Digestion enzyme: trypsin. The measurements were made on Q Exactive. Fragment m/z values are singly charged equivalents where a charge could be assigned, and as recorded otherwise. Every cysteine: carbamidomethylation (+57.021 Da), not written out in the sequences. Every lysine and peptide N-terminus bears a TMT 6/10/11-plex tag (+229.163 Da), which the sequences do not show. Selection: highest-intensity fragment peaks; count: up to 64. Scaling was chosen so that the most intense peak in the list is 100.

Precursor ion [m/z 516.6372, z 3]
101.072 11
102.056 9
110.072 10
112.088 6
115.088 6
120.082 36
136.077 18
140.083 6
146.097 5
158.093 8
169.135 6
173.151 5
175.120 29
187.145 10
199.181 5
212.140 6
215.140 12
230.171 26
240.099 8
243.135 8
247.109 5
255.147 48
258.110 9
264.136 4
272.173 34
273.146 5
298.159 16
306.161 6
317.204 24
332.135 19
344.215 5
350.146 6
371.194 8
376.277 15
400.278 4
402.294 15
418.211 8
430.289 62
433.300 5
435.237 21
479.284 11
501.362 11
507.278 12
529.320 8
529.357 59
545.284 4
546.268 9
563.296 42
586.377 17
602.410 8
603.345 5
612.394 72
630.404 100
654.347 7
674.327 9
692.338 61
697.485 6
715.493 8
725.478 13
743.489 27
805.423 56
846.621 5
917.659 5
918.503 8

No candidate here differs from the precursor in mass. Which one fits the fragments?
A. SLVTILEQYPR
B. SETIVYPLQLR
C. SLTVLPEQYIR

A. The counts of b and y ions that match are 12 for A, 2 for B and 7 for C.

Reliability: 99%
Annotated peaks: 175.12 (y1), 272.17 (y2), 435.24 (y3), 563.30 (y4), 692.34 (y5), 805.42 (y6), 918.50 (y7), 317.20 (b1), 430.29 (b2), 529.36 (b3), 630.40 (b4), 743.49 (b5), 158.09 (y1-NH3), 255.15 (y2-NH3), 418.21 (y3-NH3), 545.28 (y4-H2O), 546.27 (y4-NH3), 674.33 (y5-H2O), 612.39 (b4-H2O), 725.48 (b5-H2O), 402.29 (a2), 501.36 (a3), 602.41 (a4), 715.49 (a5), 187.15 (int(TI-CO)), 215.14 (int(TI)), 240.10 (int(EQ-H2O)), 243.14 (int(LE)), 258.11 (int(EQ)), 371.19 (int(LEQ)), 101.07 (immonium Q), 102.06 (immonium E), 112.09 (immonium R-NH3), 136.08 (immonium Y), 230.17 (cleaved tag)